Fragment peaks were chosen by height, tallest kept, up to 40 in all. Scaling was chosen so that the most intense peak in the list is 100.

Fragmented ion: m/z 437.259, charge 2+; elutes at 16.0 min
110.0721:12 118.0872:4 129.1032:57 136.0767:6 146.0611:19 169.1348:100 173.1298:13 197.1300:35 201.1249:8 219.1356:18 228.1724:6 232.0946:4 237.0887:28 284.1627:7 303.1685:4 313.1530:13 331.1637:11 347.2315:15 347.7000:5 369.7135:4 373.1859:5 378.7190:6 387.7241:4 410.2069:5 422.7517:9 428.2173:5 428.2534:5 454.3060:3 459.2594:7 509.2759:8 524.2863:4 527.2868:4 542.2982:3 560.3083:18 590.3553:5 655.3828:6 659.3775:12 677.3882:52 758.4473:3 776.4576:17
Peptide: PVSGSVKTV [99%]
PTMs: none | Theoretical neutral mass: 872.4967 Da | Backbone bonds with an ion: 7 of 8 | Order not fixed by the main ion series: G4-S5
Fragment assignments: 169.1348: a2; 677.3882: y7; 197.1300: b2; 219.1356: y2; 776.4576: y8; 347.2315: y3; 659.3775: y7-18; 331.1637: internal VSGS; 201.1249: y2-18; 509.2759: b6-18; 284.1627: b3; 378.7190: b8(2+); 228.1724: internal VK; 655.3828: b7; 428.2173: b5; 410.2069: b5-18; 590.3553: y6; 428.2534: prec-18(2+); 232.0946: internal SGS; 369.7135: b8-18(2+); 118.0872: y1; 527.2868: b6; 758.4473: y8-18

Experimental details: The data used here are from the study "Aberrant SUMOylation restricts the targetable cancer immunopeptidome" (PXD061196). The sample derives from Homo sapiens. Experimental condition: strain: Karpas-1106P; material: cells (cell line); health: primary mediastinal large B-cell lymphoma; extract: HLA class-I bound peptides (W6/32 immunopurification). No digest: the peptides were measured without adding a protease. The measurements used Q Exactive as the mass spectrometer and HCD for fragmentation.